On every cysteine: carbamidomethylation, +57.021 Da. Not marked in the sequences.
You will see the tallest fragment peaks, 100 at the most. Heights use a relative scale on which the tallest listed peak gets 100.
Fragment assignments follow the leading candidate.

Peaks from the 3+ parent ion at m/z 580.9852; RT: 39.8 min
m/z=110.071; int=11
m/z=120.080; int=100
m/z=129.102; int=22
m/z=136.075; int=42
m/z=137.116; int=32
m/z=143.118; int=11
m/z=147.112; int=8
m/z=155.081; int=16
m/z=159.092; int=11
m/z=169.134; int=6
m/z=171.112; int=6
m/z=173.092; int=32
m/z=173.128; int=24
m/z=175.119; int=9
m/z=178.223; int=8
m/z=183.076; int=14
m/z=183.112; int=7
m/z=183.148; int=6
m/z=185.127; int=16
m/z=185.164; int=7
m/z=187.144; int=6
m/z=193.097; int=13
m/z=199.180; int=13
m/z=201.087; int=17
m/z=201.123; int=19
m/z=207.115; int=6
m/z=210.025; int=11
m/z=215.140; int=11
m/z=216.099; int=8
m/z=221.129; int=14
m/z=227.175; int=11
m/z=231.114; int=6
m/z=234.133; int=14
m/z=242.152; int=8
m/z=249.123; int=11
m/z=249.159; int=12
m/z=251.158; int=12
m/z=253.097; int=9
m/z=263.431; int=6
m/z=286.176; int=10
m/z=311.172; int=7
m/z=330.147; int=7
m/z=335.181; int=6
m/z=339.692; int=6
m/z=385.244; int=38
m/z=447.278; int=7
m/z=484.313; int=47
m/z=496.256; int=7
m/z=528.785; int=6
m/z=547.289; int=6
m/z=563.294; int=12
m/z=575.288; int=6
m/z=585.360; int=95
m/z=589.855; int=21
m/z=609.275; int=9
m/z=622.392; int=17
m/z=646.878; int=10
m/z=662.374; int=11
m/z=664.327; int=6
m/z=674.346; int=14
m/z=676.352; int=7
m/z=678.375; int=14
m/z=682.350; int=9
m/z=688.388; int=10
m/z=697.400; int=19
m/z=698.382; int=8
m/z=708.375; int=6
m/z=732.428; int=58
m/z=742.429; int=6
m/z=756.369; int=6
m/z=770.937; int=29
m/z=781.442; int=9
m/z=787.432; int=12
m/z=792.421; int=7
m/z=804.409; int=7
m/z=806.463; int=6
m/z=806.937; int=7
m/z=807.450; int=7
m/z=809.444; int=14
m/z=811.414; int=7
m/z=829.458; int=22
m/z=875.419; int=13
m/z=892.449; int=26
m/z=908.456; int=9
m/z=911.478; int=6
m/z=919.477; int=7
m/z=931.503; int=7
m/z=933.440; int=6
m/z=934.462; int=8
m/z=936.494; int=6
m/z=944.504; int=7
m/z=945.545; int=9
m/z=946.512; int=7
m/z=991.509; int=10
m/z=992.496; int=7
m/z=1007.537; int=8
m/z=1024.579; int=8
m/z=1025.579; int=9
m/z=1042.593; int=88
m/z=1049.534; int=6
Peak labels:
120.080  imm(F)
173.092  a2
173.128  int(TV-CO)
183.076  b2-H2O
183.112  int(TV-H2O)
185.127  y1
201.087  b2
201.123  int(TV)
216.099  int(TN)
221.129  int(FT-CO)
231.114  int(FT-H2O)
249.123  int(FT)
251.158  int(NK(+8))
286.176  y2
311.172  int(PNV)
330.147  b3-H2O
385.244  y3
447.278  int(K(+8)PNV)
484.313  y4
496.256  b9-H2O++
585.360  y5
589.855  y10++
646.878  y11++
688.388  y12-H2O++
697.400  y12++
732.428  y6
770.937  y13++
892.449  b8-H2O
945.545  y8
991.509  b9-H2O
992.496  b9-NH3
1024.579  y9-H2O
1025.579  y9-H2O 13C
1042.593  y9
Plausible peptides:
1. EAFTNK(+8)PNVFTVVTR(+10) (almost certain, 99%)
Modifications: a heavy SILAC label on K6 and a heavy SILAC label on R15; Molecular formula: C66[13C]12H123N15[15N]6O23; Calculated mass: 1739.9325 Da; Matched intensity: 55%; Backbone bonds with an ion: 12 of 14; Source protein: Filamin-B (FLNB, O75369); Protein positions: 1340-1354; Species: Homo sapiens; Neutral mass: 1739.934 Da

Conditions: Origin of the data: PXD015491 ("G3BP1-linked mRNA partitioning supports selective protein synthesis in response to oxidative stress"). Taxon: Homo sapiens. Sample details: strain: PC-3; material: cells; extract: streptavidin pull-down of APEX-biotinylated proteins; silac mix: light empty-vector APEX control and heavy APEX-G3BP1. Digestion protease: trypsin. Fragmentation: HCD; instrument: Orbitrap Fusion Lumos.